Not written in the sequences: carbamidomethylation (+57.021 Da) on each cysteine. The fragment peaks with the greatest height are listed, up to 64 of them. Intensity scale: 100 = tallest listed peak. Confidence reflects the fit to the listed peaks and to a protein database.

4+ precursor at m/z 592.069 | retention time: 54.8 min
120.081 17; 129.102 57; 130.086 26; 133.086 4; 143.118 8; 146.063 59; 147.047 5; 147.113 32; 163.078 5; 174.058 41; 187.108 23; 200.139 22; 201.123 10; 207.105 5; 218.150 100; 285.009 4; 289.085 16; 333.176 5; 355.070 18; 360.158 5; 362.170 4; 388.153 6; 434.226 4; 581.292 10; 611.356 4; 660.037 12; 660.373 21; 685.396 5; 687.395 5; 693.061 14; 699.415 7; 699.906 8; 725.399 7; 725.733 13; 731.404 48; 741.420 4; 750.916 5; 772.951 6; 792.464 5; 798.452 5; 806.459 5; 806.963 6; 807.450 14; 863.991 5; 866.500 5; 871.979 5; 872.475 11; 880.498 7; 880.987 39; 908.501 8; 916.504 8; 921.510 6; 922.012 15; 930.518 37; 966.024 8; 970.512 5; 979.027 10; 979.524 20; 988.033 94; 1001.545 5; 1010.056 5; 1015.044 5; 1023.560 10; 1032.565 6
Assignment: (+42.01)-MDVFLMIRRHKTTIFTDAK
Est. probability: 0.90
Elemental formula: C106H173N29O28S2
Theoretical neutral mass: 2364.2446 Da
Share of listed intensity explained: 51%
Source protein: Elongin-B (ELOB, Q15370)
Taxon: Homo sapiens
Precursor neutral mass: 2364.247 Da
Annotated peaks: 120.081 is immonium F, 129.102 is y1-H2O, 130.086 is y1-NH3, 146.063 is a1, 147.113 is y1, 174.058 is b1, 200.139 is y2-H2O, 201.123 is y2-NH3, 218.150 is y2, 289.085 is b2, 333.176 is y3, 360.158 is a3, 362.170 is int DVF, 388.153 is b3, 434.226 is y4, 581.292 is y5, 660.037 is y16+++, 660.373 is y16+++ isotope, 693.061 is y17+++, 731.404 is y18+++

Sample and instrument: The sample was taken from Homo sapiens. Enzymatic digestion was performed using trypsin. For these spectra the fragmentation method was HCD.